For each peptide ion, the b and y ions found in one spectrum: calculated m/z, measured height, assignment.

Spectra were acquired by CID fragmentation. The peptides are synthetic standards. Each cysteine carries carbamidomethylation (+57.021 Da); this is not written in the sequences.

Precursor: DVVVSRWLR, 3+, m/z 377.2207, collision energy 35
175.1190 1 y1
215.1026 17 b2
288.2030 1 y2
314.1711 4 b3
328.6899 1 b6 2+
359.2114 8 y5 2+
408.7456 31 y6 2+
413.2395 1 b4
421.7296 1 b7 2+
458.2798 100 y7 2+
474.2823 6 y3
478.2716 1 b8 2+
500.2715 2 b5
507.8140 1 y8 2+
630.3834 1 y4
656.3726 1 b6
842.4519 1 b7

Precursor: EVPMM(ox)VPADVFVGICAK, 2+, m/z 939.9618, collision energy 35
326.1711 1 b3
378.1806 3 y3
447.2493 2 y8 2+
457.2115 1 b4
491.2646 2 y4
504.7628 1 y9 2+
548.2861 3 y5
588.8077 1 y11 2+
604.2469 1 b5
638.3419 1 y12 2+
647.3545 2 y6
703.3154 6 b6
777.3799 1 y14 2+
794.4229 4 y7
800.3681 1 b7
825.9062 100 y15 2+
871.4052 2 b8
875.4404 5 y16 2+
893.4913 3 y8
986.4322 1 b9
1008.5182 2 y9
1079.5554 1 y10
1085.5006 1 b10
1176.6082 30 y11
1232.5690 1 b11
1275.6765 4 y12
1331.6375 1 b12
1388.6588 1 b13
1422.7119 2 y13
1501.7429 1 b14
1553.7524 1 y14
1650.8052 1 y15
1732.8107 1 b16

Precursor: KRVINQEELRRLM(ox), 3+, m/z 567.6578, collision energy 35
166.0532 7 y1
192.6395 1 b3 2+
249.1815 2 b4 2+
279.1373 21 y2
285.2033 9 b2
296.1734 3 y4 2+
306.2030 5 b5 2+
352.7154 100 y5 2+
370.2323 8 b6 2+
384.2718 4 b3
417.2367 68 y6 2+
435.2384 15 y3
481.7580 11 y7 2+
497.3558 18 b4
499.2749 10 b8 2+
545.7873 25 y8 2+
591.3395 1 y4
602.8088 5 y9 2+
611.3987 10 b5
633.8675 14 b10 2+
659.3508 12 y10 2+
704.4236 17 y5
708.8850 83 y11 2+
711.9180 23 b11 2+
739.4573 7 b6
768.4601 63 b12 2+
786.9355 10 y12 2+
833.4662 1 y6
868.4999 44 b7
962.5088 1 y7
997.5425 58 b8
1110.6266 1 b9
1416.7628 1 y11

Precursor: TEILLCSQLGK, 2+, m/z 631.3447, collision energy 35
204.1343 13 y2
231.0975 40 b2
317.2183 14 y3
344.1816 46 b3
403.2155 2 y7 2+
445.2769 10 y4
457.2657 34 b4
459.7575 1 y8 2+
516.2995 34 y9 2+
532.3090 35 y5
570.3497 31 b5
580.8208 1 y10 2+
692.3396 100 y6
730.3804 15 b6
805.4236 91 y7
817.4124 5 b7
918.5077 67 y8
945.4710 11 b8
1031.5918 43 y9
1058.5551 28 b9
1115.5765 7 b10
1160.6344 1 y10

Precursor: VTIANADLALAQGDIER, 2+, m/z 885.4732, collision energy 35
304.1616 8 y2
314.2074 2 b3
385.2445 3 b4
417.2456 12 y3
486.7591 3 y9 2+
499.2875 3 b5
532.2725 12 y4
543.3011 1 y10 2+
570.3246 4 b6
589.2940 64 y5
636.3331 2 y12 2+
685.3515 8 b7
693.3546 2 y13 2+
717.3526 59 y6
728.8732 8 y14 2+
785.4152 10 y15 2+
788.3897 100 y7
798.4356 11 b8
869.4727 21 b9
901.4738 62 y8
972.5109 48 y9
982.5568 19 b10
1053.5939 16 b11
1085.5950 16 y10
1181.6525 20 b12
1200.6219 25 y11
1238.6740 7 b13
1271.6591 13 y12
1353.7009 5 b14
1385.7019 15 y13
1456.7390 6 y14
1466.7849 6 b15
1569.8231 1 y15
1595.8275 4 b16

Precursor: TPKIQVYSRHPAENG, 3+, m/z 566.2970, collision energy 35
164.1050 1 b3 2+
190.0822 5 y2
199.1077 12 b2
319.1248 8 y3
327.2027 15 b3
334.2105 3 b6 2+
390.1619 10 y4
390.6910 10 y7 2+
415.7422 5 b7 2+
434.2070 7 y8 2+
440.2867 4 b4
459.2582 15 b8 2+
487.2147 46 y5
515.7387 26 y9 2+
537.3087 29 b9 2+
568.3453 1 b5
605.8382 100 b10 2+
624.2736 5 y6
629.3022 7 y11 2+
654.3646 11 b11 2+
667.4138 16 b6
685.8442 17 y12 2+
689.8831 73 b12 2+
749.8917 34 y13 2+
754.4044 65 b13 2+
780.3748 3 y7
798.4181 8 y14 2+
811.4259 11 b14 2+
830.4771 5 b7
867.4067 8 y8
917.5091 4 b8
1030.4701 3 y9
1073.6102 1 b9
1129.5385 1 y10
1210.6691 1 b10
1257.5970 1 y11

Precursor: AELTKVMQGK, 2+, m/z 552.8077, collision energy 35
201.0870 17 b2
204.1343 7 y2
272.1605 1 b5 2+
314.1711 9 b3
332.1928 5 y3
345.7020 4 y6 2+
387.2149 2 b7 2+
396.2258 5 y7 2+
415.2187 12 b4
451.2442 1 b8 2+
452.7679 100 y8 2+
463.2333 22 y4
479.7549 1 b9 2+
517.2892 17 y9 2+
562.3018 36 y5
642.3821 13 b6
690.3967 31 y6
773.4226 13 b7
791.4444 51 y7
901.4811 12 b8
904.5284 27 y8
958.5026 4 b9
1033.5710 1 y9

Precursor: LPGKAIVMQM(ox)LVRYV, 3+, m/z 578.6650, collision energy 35
211.1441 4 b2
219.1290 5 y3 2+
268.1656 6 b3
281.1496 30 y2
325.2052 5 y5 2+
340.2287 3 b7 2+
396.2605 6 b4
398.7229 12 y6 2+
405.7489 10 b8 2+
437.2507 68 y3
462.7522 45 y7 2+
467.2976 14 b5
469.7782 25 b9 2+
528.2725 68 y8 2+
536.3191 70 y4
543.2960 61 b10 2+
580.3817 1 b6
599.8380 27 b11 2+
634.3487 5 y10 2+
649.3722 75 b12 2+
649.4032 75 y5
679.4501 26 b7
727.4227 100 b13 2+
762.4255 56 y13 2+
796.4386 46 y6
808.9544 93 b14 2+
810.4906 43 b8
810.9518 64 y14 2+
924.4971 23 y7
938.5492 12 b9
1055.5376 3 y8
1085.5846 2 b10
1154.6061 1 y9

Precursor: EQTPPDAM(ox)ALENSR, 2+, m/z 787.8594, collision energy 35
258.1085 3 b2
262.1510 2 y2
359.1561 4 b3
376.1939 7 y3
454.2187 4 y8 2+
456.2089 3 b4
505.2365 17 y4
553.2617 2 b5
560.2586 3 y10 2+
608.7850 100 y11 2+
618.3206 9 y5
659.3088 27 y12 2+
668.2886 4 b6
689.3577 14 y6
836.3931 9 y7
886.3611 2 b8
907.4302 9 y8
957.3982 2 b9
1022.4572 3 y9
1070.4823 2 b10
1119.5099 8 y10
1199.5249 2 b11
1216.5626 20 y11
1313.5677 2 b12
1317.6104 5 y12
1400.5999 1 b13

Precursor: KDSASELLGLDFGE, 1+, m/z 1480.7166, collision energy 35
467.1772 1 y4
489.2303 1 b5
580.2613 1 y5
618.2729 7 b6
637.2828 3 y6
731.3570 16 b7
750.3668 4 y7
844.4411 47 b8
863.4509 8 y8
901.4625 16 b9
992.4935 2 y9
1014.5466 65 b10
1079.5255 3 y10
1129.5735 100 b11
1150.5626 1 y11
1237.5947 4 y12
1276.6420 56 b12
1333.6635 22 b13
1352.6216 1 y13

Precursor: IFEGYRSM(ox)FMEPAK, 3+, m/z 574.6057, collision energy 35
218.1499 1 y2
261.1598 9 b2
288.1465 1 y5 2+
315.2027 1 y3
383.6978 1 b6 2+
390.2024 2 b3
427.2138 1 b7 2+
435.1984 1 y7 2+
444.2453 2 y4
447.2238 1 b4
478.7144 1 y8 2+
575.2858 1 y5
610.2871 1 b5
638.2966 4 y10 2+
666.8074 16 y11 2+
704.3073 1 b11 2+
722.3542 7 y6
731.3287 100 y12 2+
788.3522 1 b13 2+
804.8629 23 y13 2+
853.4203 1 b7
869.3896 1 y7
956.4216 1 y8
1000.4557 1 b8
1112.5227 1 y9
1147.5240 1 b9
1278.5646 1 b10

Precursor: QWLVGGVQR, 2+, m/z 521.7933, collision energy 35
175.1190 3 y1
230.1373 1 y4 2+
303.1775 11 y2
308.1823 1 y6 2+
315.1452 10 b2
364.7243 6 y7 2+
402.2459 3 y3
428.2292 10 b3
457.7640 1 y8 2+
459.2674 13 y4
516.2889 100 y5
527.2977 1 b4
584.3191 1 b5
615.3573 33 y6
641.3406 1 b6
728.4413 21 y7
740.4090 1 b7
868.4676 2 b8
914.5207 1 y8

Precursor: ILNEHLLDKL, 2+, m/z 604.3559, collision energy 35
227.1754 14 b2
260.1969 33 y2
304.1635 1 b5 2+
341.2183 5 b3
360.7056 1 b6 2+
369.7291 1 y6 2+
375.2238 22 y3
417.2476 1 b7 2+
434.2504 2 y7 2+
470.2609 12 b4
474.7611 2 b8 2+
488.3079 21 y4
491.2718 52 y8 2+
538.8086 49 b9 2+
547.8138 100 y9 2+
607.3198 5 b5
720.4039 30 b6
738.4509 29 y6
833.4880 57 b7
867.4935 13 y7
948.5149 75 b8
981.5364 58 y8
1076.6099 5 b9
1094.6205 6 y9

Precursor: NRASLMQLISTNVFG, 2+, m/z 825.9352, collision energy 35
271.1513 1 b2
322.1761 1 y3
342.1884 1 b3
401.2054 1 b7 2+
429.2205 2 b4
436.2191 1 y4
514.2895 5 b9 2+
537.2667 3 y5
542.3045 5 b5
608.3293 8 b11 2+
624.2988 28 y6
665.3508 8 b12 2+
673.3450 6 b6
714.8850 100 b13 2+
737.3828 31 y7
788.4193 46 b14 2+
801.4036 7 b7
850.4669 3 y8
914.4877 8 b8
978.5255 3 y9
1027.5717 52 b9
1109.5659 4 y10
1114.6038 6 b10
1215.6514 5 b11
1222.6500 1 y11
1309.6820 1 y12
1329.6943 3 b12
1380.7191 1 y13
1428.7628 3 b13